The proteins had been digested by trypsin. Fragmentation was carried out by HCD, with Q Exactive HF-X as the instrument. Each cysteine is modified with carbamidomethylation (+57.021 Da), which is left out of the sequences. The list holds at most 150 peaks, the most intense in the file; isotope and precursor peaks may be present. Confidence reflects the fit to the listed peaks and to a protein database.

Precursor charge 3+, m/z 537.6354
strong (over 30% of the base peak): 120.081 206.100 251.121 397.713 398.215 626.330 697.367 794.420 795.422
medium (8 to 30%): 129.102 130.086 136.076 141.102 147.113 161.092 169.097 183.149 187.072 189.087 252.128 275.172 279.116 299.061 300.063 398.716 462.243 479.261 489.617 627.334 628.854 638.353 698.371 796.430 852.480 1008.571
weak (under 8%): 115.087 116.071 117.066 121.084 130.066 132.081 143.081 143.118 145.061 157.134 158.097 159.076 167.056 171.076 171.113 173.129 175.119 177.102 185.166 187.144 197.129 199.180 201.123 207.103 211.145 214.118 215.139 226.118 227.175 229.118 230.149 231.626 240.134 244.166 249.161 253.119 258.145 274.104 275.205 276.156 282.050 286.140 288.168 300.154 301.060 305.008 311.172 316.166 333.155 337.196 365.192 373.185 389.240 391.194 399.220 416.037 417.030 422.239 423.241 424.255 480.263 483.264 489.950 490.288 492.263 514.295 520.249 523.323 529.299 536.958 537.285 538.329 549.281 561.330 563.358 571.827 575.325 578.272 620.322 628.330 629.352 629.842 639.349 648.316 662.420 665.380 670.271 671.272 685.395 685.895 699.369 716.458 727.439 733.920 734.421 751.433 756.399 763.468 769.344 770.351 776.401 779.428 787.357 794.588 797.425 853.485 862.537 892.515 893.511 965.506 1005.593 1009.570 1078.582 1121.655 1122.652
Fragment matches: 117.066: a2 | 129.102: y1-18 | 130.066: y2-17^2 | 130.086: y1-17 | 136.076: Y immonium | 145.061: b2 | 147.113: y1 | 214.118: a3 | 258.145: y2-18 | 276.156: y2 | 389.240: y3 | 489.617: y13^3 | 489.950: y13^3 M+1 | 490.288: y13^3 M+2 | 571.827: y9^2 | 628.854: y11^2 | 629.352: y11^2 M+1 | 665.380: y5 | 685.395: y12^2 | 685.895: y12^2 M+1 | 733.920: y13^2 | 734.421: y13^2 M+1 | 779.428: y6 | 892.515: y7 | 893.511: y7 M+1 | 1005.593: y8
Leading candidate: GSPIGGHIINYLLEK, probability 90%
Modified residues: none | Elemental formula: C74H119N19O21 | Theoretical neutral mass: 1609.8828 Da | Matched intensity: 14% | Cleavages seen: 11 of 14 | Measured neutral mass: 1609.884 Da | Residues whose order the peaks leave open: G1-S2, Y11-L12
Another precursor seems to contribute: GGVVTVFGIVK, charge 2, m/z 538.33; its peaks: 563.358: y5 | 662.420: y6 | 763.468: y7 | 862.537: y8